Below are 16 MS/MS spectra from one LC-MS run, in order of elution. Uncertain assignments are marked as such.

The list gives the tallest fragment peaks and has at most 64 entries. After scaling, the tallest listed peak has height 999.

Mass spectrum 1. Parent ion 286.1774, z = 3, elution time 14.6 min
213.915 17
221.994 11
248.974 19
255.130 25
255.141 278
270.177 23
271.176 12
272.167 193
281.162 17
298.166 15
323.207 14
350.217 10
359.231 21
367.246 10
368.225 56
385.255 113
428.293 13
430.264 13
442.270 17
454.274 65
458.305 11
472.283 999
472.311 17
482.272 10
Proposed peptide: VTIASLPR
Reliability: fair
Fragment ions:
255.141 → y(2)-NH3
272.167 → y(2)
367.246 → y(3)-H2O
368.225 → y(3)-NH3
385.255 → y(3)
454.274 → b(5)-H2O
472.283 → b(5)

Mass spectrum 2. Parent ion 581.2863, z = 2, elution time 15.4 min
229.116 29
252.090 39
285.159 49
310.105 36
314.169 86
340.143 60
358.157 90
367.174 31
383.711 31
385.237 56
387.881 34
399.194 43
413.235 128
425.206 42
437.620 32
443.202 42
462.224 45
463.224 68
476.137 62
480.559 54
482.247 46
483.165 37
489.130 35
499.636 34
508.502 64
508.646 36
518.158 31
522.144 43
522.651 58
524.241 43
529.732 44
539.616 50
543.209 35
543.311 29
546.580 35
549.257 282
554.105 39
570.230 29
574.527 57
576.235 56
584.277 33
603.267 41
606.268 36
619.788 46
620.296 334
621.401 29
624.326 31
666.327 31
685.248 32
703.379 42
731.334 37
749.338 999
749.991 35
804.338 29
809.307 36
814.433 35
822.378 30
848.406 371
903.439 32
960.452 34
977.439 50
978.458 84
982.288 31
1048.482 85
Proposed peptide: LAEVEASGETR
Reliability: firm
Fragment ions:
229.116 → internal-EV
314.169 → b(3)
358.157 → internal-EVE
413.235 → b(4)
462.224 → y(4)
549.257 → y(5)
603.267 → y(6)-NH3
620.296 → y(6)
731.334 → y(7)-H2O
749.338 → y(7)
848.406 → y(8)
977.439 → y(9)
1048.482 → y(10)

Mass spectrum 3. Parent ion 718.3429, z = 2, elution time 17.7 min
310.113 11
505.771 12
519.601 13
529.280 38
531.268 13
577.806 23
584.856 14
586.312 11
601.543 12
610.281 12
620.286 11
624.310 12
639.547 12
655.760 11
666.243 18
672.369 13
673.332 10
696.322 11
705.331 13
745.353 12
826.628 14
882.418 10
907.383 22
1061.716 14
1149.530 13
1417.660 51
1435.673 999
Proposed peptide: KGTIEAAVSEC[Carbamidomethyl]DR
Reliability: good
Fragment ions:
666.243 → y(5)
907.383 → y(8)
1149.530 → y(10)

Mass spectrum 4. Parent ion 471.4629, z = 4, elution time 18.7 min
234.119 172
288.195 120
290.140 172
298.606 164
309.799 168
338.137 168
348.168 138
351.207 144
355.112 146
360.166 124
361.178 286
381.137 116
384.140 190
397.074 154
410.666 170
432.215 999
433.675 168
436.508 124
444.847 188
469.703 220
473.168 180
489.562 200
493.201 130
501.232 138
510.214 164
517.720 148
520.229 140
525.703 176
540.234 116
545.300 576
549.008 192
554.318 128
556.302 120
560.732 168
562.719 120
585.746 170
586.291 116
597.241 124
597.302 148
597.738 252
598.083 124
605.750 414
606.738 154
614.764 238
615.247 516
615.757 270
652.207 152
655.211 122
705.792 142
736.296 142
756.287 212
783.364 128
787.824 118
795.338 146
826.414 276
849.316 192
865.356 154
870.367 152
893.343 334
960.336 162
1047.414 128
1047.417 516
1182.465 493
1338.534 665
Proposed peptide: GLAHC[Carbamidomethyl]GC[Carbamidomethyl]HPGYQLAADR
Reliability: good
Fragment ions:
290.140 → y(2)
361.178 → y(3)
432.215 → y(4)
545.300 → y(5)
756.287 → b(7)
893.343 → b(8)
1047.417 → b(10)
1338.534 → b(12)

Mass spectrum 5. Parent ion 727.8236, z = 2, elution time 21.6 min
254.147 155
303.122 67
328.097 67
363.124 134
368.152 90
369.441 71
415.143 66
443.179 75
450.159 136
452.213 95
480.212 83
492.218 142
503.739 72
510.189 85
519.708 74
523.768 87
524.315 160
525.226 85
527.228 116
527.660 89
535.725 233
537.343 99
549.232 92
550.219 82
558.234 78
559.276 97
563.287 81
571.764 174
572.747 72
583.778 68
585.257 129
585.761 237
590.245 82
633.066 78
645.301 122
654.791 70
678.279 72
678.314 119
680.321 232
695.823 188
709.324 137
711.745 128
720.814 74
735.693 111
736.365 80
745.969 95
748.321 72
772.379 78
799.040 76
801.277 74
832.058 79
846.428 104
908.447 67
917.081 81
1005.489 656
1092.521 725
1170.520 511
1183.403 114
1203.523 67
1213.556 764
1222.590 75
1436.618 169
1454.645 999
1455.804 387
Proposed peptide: M[Oxidation]SQSPEVLDM[Oxidation]ASK
Reliability: good
Fragment ions:
363.124 → b(3)
450.159 → b(4)
452.213 → y(4)
549.232 → y(5)-H2O
550.219 → y(5)-NH3
645.301 → y(12)-H2O 2+
680.321 → y(6)
695.823 → precursor-CH4SO 2+
908.447 → y(8)
1005.489 → y(9)
1092.521 → y(10)
1203.523 → b(11)-H2O
1454.645 → precursor

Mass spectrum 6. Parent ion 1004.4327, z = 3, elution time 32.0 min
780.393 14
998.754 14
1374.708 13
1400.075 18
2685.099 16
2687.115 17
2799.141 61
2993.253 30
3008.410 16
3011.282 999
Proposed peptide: LVGGPAAQGSGHTIQGQFC[Carbamidomethyl]DYC[Carbamidomethyl]NSEDSR
Reliability: tentative
Fragment ions:
780.393 → b(17) 2+
998.754 → precursor-NH3 3+
1374.708 → b(15)
1400.075 → y(26) 2+
2685.099 → y(24)
2799.141 → y(26)
3011.282 → precursor

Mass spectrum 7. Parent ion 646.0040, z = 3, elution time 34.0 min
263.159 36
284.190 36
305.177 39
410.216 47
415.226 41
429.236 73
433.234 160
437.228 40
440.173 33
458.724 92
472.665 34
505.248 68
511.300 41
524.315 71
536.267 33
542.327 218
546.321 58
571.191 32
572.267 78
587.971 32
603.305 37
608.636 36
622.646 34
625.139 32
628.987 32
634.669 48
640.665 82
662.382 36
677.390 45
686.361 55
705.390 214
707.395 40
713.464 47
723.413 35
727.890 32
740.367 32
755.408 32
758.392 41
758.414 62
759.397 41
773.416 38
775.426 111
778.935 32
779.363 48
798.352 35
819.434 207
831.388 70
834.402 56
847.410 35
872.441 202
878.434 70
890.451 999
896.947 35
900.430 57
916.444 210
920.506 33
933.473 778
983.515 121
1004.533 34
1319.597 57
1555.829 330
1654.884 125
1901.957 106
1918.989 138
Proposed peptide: KAQTLYNNIDQTIQSAK
Reliability: firm
Fragment ions:
305.177 → y(3)
410.216 → b(7) 2+
415.226 → y(4)-H2O
429.236 → b(4)
433.234 → y(4)
458.724 → b(8)-NH3 2+
524.315 → b(5)-H2O
542.327 → b(5)
546.321 → y(5)
603.305 → y(16) 3+
677.390 → a(6)
705.390 → b(6)
758.392 → y(7)-NH3
775.426 → y(7)
819.434 → b(7)
872.441 → y(8)-H2O
890.451 → y(8)
916.444 → b(8)-NH3
933.473 → b(8)

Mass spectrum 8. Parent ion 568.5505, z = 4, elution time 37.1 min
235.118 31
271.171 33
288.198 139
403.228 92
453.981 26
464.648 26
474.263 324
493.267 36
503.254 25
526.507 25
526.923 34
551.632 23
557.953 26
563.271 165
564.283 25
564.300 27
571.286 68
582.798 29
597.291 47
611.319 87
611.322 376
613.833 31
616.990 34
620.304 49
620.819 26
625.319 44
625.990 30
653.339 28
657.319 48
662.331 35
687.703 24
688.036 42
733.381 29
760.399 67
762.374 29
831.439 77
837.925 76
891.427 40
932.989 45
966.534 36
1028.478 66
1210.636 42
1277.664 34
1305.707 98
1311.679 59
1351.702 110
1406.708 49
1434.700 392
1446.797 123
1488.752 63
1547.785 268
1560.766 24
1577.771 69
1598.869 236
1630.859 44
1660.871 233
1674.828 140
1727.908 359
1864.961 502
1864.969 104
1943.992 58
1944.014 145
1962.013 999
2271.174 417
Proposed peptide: [Gln->pyro-Glu]-QVVPHEHRPEIELLHADLR
Reliability: firm
Fragment ions:
235.118 → internal-PH
271.171 → y(2)-NH3
288.198 → y(2)
403.228 → y(3)
474.263 → y(4)
564.300 → precursor-NH3 4+
611.322 → y(5)
653.339 → b(11) 2+
657.319 → internal-PHEHR
687.703 → y(17) 3+
688.036 → y(17) 3+ isotope
932.989 → y(15) 2+
966.534 → y(8)
1305.707 → y(11)
1406.708 → a(12)
1434.700 → b(12)
1547.785 → b(13)
1598.869 → y(13)
1660.871 → b(14)
1727.908 → y(14)
1864.969 → y(15)
1944.014 → y(16)-H2O
1962.013 → y(16)
2271.174 → precursor

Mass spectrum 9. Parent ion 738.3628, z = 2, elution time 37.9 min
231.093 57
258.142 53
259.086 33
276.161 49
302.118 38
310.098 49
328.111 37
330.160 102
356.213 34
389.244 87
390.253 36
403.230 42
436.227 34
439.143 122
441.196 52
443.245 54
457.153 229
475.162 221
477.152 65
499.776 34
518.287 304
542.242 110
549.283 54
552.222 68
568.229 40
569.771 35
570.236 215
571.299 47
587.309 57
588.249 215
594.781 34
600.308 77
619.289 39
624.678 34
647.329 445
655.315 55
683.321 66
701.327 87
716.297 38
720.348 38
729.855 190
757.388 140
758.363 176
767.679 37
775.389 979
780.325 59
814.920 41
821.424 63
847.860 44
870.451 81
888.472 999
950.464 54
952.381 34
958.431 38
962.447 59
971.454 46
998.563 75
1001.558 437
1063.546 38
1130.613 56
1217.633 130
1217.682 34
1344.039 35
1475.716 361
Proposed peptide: EESELLQEELTR
Reliability: firm
Fragment ions:
231.093 → a(2)
259.086 → b(2)
276.161 → y(2)
328.111 → b(3)-H2O
356.213 → internal-ELL
389.244 → y(3)
436.227 → y(7)-NH3 2+
443.245 → internal-SELL
457.153 → b(4)-H2O
475.162 → b(4)
518.287 → y(4)
570.236 → b(5)-H2O
588.249 → b(5)
600.308 → y(10)-H2O 2+
647.329 → y(5)
683.321 → b(6)-H2O
701.327 → b(6)
729.855 → precursor-NH3 2+
757.388 → y(6)-H2O
758.363 → y(6)-NH3
775.389 → y(6)
870.451 → y(7)-H2O
888.472 → y(7)
958.431 → b(8)
1001.558 → y(8)
1130.613 → y(9)
1217.633 → y(10)
1475.716 → precursor

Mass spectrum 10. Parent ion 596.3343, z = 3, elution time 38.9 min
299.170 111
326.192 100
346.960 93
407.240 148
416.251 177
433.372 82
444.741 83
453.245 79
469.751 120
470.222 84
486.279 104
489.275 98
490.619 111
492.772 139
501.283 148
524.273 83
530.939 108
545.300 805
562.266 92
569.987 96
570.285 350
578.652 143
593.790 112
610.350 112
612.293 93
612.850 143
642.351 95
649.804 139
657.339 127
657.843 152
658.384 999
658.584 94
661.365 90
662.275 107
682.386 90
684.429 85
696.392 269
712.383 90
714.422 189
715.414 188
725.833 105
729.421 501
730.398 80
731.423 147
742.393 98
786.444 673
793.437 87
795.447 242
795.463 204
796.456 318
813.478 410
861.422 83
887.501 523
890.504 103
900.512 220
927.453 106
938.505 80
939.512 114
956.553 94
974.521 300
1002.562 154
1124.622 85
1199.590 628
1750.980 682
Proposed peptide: SKLQGLSVSTGALEQIR
Reliability: good
Fragment ions:
299.170 → internal-LQG
407.240 → b(8) 2+
492.772 → b(10)-NH3 2+
501.283 → b(10) 2+
545.300 → y(4)
610.350 → b(6)-NH3
612.850 → b(13)-H2O 2+
658.384 → y(5)
729.421 → y(6)
786.444 → y(7)
795.463 → b(8)-H2O
796.456 → b(8)-NH3
813.478 → b(8)
900.512 → b(9)
974.521 → y(9)

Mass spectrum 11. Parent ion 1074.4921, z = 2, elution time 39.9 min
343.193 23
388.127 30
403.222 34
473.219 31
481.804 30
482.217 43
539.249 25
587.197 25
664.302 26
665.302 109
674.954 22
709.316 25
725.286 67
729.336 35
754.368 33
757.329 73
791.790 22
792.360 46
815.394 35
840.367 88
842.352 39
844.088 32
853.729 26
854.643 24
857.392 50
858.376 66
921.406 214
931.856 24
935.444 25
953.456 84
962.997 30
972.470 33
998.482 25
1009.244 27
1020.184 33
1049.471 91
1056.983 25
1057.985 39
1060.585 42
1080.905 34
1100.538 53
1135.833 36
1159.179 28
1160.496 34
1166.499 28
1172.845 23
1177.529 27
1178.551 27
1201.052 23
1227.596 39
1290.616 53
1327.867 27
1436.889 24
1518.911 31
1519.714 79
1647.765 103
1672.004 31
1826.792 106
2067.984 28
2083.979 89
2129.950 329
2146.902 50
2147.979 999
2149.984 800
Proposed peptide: EEELQQTLQQEQNM[Oxidation]LDR
Reliability: firm
Fragment ions:
343.193 → internal-QTL
388.127 → b(3)
403.222 → y(3)
664.302 → y(5)
729.336 → a(6)
757.329 → b(6)
792.360 → y(6)
815.394 → y(13)-H2O 2+
840.367 → b(7)-H2O
858.376 → b(7)
921.406 → y(7)
953.456 → b(8)-H2O
1049.471 → y(8)
1160.496 → y(9)-NH3
1177.529 → y(9)
1227.596 → b(10)
1290.616 → y(10)
1519.714 → y(12)
1647.765 → y(13)
2147.979 → precursor

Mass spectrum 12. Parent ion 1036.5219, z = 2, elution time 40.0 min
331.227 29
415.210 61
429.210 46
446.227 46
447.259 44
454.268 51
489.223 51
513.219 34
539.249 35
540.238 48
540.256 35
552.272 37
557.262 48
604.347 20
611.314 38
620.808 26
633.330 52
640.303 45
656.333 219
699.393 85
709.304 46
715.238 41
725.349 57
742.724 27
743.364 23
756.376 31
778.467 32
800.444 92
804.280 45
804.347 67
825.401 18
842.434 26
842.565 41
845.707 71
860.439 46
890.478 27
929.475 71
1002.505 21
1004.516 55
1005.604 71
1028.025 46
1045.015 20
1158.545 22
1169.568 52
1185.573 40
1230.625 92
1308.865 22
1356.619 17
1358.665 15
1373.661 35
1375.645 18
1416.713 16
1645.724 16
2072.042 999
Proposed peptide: SQVGGQVSVEVDSTPGVDLAK
Reliability: good
Fragment ions:
331.227 → y(3)
429.210 → b(5)
539.249 → b(6)-H2O
540.238 → b(6)-NH3
557.262 → b(6)
656.333 → b(7)
699.393 → y(7)
725.349 → b(8)-H2O
743.364 → b(8)
800.444 → y(8)
825.401 → b(9)-NH3
842.434 → b(9)
1002.505 → y(10)
1028.025 → precursor-NH3 2+
1185.573 → b(12)
1230.625 → y(12)
1356.619 → b(14)-NH3
1373.661 → b(14)
1416.713 → y(14)
2072.042 → precursor

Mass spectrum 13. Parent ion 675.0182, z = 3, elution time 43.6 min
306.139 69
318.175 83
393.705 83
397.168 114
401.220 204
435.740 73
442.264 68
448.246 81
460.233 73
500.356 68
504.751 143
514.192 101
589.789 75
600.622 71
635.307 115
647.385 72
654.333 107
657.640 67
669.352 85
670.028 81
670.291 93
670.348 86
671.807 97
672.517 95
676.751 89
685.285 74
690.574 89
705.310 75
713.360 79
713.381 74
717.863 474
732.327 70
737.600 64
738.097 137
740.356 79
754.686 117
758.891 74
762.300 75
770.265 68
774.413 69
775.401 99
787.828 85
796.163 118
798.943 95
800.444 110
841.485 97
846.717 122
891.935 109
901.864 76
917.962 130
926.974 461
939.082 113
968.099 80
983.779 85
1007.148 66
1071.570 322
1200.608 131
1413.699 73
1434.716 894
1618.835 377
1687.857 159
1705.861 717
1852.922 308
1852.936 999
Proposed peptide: GLFSALPHEPSSPADGVTLK
Reliability: good
Fragment ions:
717.863 → y(14) 2+
774.413 → y(15) 2+
800.444 → y(8)
917.962 → y(18)-H2O 2+
926.974 → y(18) 2+
1071.570 → y(11)
1200.608 → y(12)
1434.716 → y(14)
1618.835 → y(16)
1687.857 → y(17)-H2O
1705.861 → y(17)
1852.936 → y(18)

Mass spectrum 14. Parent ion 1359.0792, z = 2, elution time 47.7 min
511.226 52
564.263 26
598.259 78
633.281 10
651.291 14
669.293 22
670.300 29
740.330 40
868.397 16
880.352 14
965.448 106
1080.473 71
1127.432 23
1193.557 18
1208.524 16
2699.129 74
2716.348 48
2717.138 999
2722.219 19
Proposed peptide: SSEFISSC[Carbamidomethyl]GGDSFYIDPQAASGFC[Carbamidomethyl]K
Reliability: good
Fragment ions:
511.226 → y(4)
564.263 → b(5)
598.259 → y(5)
633.281 → b(6)-H2O
651.291 → b(6)
669.293 → y(6)
670.300 → y(12)-NH3 2+
740.330 → y(7)
868.397 → y(8)
880.352 → b(8)-H2O
965.448 → y(9)
1080.473 → y(10)
1127.432 → b(11)
1193.557 → y(11)
2717.138 → precursor

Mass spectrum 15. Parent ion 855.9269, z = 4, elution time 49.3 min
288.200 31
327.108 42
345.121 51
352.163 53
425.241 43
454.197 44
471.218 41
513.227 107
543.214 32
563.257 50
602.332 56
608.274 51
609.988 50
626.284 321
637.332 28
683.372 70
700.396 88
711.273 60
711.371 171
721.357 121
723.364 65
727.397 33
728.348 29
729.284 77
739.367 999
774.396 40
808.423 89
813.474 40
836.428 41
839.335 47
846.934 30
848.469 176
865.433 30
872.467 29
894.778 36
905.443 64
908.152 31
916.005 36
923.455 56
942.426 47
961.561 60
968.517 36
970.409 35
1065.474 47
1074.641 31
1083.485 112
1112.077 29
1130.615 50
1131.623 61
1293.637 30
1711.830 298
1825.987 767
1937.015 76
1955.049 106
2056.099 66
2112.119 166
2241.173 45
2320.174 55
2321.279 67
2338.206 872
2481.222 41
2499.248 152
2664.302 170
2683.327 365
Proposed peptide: HSQTTAIPSC[Carbamidomethyl]PEGTQPLYSGFSLLFVQGNKR
Reliability: good
Fragment ions:
327.108 → internal-PSC[Carbamidomethyl]-H2O
345.121 → internal-PSC[Carbamidomethyl]
454.197 → b(4)
513.227 → internal-PEGTQ
602.332 → y(5)
608.274 → b(6)-H2O
626.284 → b(6)
711.371 → a(7)
721.357 → b(7)-H2O
739.367 → b(7)
808.423 → y(14) 2+
836.428 → b(8)
848.469 → y(7)
894.778 → y(24) 3+
905.443 → b(9)-H2O
923.455 → b(9)
961.561 → y(8)
968.517 → y(17)-H2O 2+
1065.474 → b(10)-H2O
1074.641 → y(9)
1083.485 → b(10)
1112.077 → y(20)-H2O 2+
1825.987 → y(16)
1937.015 → y(17)-NH3
2112.119 → y(19)
2241.173 → y(20)
2320.174 → y(21)-H2O
2338.206 → y(21)
2481.222 → y(22)-NH3
2664.302 → y(24)-H2O

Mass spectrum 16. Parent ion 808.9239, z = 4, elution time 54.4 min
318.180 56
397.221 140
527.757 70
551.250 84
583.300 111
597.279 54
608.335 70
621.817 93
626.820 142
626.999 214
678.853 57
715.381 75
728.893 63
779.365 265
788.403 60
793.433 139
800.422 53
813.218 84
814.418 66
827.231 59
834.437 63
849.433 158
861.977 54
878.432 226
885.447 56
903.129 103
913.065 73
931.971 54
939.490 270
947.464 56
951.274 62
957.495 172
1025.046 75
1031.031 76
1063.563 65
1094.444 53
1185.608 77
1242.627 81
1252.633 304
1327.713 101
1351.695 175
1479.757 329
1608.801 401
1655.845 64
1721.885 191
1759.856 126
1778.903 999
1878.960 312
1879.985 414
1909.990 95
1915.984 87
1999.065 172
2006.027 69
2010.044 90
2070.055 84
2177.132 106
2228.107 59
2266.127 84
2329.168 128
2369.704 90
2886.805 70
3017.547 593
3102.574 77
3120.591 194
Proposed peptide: LTAEIWKDVEGIVGLEQVSSLGDGPPGGRPR
Reliability: good
Fragment ions:
397.221 → y(8) 2+
583.300 → y(12) 2+
621.817 → b(11) 2+
626.820 → y(13) 2+
793.433 → y(8)
939.490 → y(19) 2+
947.464 → y(10)-H2O
957.495 → b(8)
1185.608 → b(10)
1242.627 → b(11)
1252.633 → y(13)
1351.695 → y(14)
1479.757 → y(15)
1608.801 → y(16)
1721.885 → y(17)
1778.903 → y(18)
2177.132 → y(22)
3102.574 → y(30)-NH3

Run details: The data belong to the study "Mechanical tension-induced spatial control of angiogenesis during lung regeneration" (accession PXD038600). The material is from Mus musculus. Conditions of this sample: strain: C57BL/6; material: lung; extract: extracellular matrix. The protease here was trypsin. The spectra were recorded on Q Exactive HF.